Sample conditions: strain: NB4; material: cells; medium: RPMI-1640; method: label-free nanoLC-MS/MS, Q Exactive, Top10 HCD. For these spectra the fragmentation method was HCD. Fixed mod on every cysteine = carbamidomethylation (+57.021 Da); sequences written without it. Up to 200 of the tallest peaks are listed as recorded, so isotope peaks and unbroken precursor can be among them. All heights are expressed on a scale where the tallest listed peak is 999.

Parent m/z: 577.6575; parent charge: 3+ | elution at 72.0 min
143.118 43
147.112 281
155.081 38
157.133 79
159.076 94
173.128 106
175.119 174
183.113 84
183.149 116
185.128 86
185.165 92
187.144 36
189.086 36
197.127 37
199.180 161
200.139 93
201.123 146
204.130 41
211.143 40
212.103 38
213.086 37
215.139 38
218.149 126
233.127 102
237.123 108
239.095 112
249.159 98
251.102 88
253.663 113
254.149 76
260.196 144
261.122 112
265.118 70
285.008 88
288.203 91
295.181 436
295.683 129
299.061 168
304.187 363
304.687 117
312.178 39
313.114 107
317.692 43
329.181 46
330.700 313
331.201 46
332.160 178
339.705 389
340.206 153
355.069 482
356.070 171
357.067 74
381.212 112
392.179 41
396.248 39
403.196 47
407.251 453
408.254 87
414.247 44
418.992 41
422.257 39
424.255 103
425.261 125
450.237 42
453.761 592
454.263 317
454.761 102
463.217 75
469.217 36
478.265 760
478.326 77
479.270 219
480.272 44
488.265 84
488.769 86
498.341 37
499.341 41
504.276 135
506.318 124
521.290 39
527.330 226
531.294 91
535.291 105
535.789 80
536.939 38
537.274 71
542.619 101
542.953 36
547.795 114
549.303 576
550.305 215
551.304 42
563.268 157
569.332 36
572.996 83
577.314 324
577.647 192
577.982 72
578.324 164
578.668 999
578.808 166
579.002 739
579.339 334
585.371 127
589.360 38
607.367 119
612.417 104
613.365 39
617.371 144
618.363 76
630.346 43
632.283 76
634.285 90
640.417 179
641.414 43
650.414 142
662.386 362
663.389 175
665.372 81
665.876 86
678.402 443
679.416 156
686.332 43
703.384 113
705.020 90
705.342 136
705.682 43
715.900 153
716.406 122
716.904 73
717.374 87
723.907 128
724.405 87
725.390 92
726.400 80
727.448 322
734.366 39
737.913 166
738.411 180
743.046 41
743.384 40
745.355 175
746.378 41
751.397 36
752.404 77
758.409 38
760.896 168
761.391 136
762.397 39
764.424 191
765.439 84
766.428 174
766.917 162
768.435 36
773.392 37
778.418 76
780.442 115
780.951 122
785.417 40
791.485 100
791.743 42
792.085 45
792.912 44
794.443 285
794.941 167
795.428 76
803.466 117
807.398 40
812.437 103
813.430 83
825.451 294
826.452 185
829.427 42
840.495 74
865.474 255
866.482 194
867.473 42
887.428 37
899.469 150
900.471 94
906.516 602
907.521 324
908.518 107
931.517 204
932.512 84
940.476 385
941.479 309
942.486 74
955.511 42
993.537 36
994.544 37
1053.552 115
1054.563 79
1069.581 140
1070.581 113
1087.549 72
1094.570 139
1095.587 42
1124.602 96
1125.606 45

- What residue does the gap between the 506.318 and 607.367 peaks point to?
  Observed 101.049, residue mass 101.048, matched to threonine (T).

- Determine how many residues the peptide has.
  15 residues long.

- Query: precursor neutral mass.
  Result 1729.951 Da; calc: (m/z − 1.00728) × 3.

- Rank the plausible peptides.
  RLHVTALDYLAPYAK (prob. 99%)

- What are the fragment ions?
  y1 = 147.112, internal AL-28 = 157.133, internal AL = 185.128, y2-18 = 200.139, y2-17 = 201.123, b3^2 = 204.130, y2 = 218.149, internal PY-28 = 233.127, b4^2 = 253.663, internal PY = 261.122, b5-18^2 = 295.181, b5-18^2+i = 295.683, b5^2 = 304.187, b5^2+i = 304.687, b6-18^2 = 330.700, b6-18^2+i = 331.201, internal APY = 332.160, b6^2 = 339.705, b6^2+i = 340.206, y3 = 381.212, internal LDY = 392.179, b7^2 = 396.248, internal APYA = 403.196, b3 = 407.251, b3+i = 408.254, b8^2 = 453.761, b8^2+i = 454.263, b8^2+2i = 454.761, internal ALDY = 463.217, y4 = 478.265, a4 = 478.326, y4+i = 479.270, y4+2i = 480.272, b4 = 506.318, b9^2 = 535.291, b9^2+i = 535.789, y5 = 549.303, y5+i = 550.305, y5+2i = 551.304, b5-18 = 589.360, b5 = 607.367, y6 = 662.386, y6+i = 663.389, b6 = 678.402, b7 = 791.485, y7 = 825.451, y7+i = 826.452, b8 = 906.516, b8+i = 907.521, b8+2i = 908.518, y8 = 940.476, y8+i = 941.479, y8+2i = 942.486, y9 = 1053.552, y9+i = 1054.563, b9 = 1069.581, b9+i = 1070.581, y10 = 1124.602, y10+i = 1125.606

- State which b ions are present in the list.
  b3, b4, b5, b6, b7, b8 and b9.

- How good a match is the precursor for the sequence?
  The calculated m/z is 577.6578, so the error is -0.5 ppm.

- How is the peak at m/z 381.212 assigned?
  m/z 381.212 corresponds to y3, i.e. the last 3 residues (YAK), charge 1+.

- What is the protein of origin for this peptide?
  60S ribosome subunit biogenesis protein NIP7 homolog (NIP7, Q9Y221), residues 80 to 94.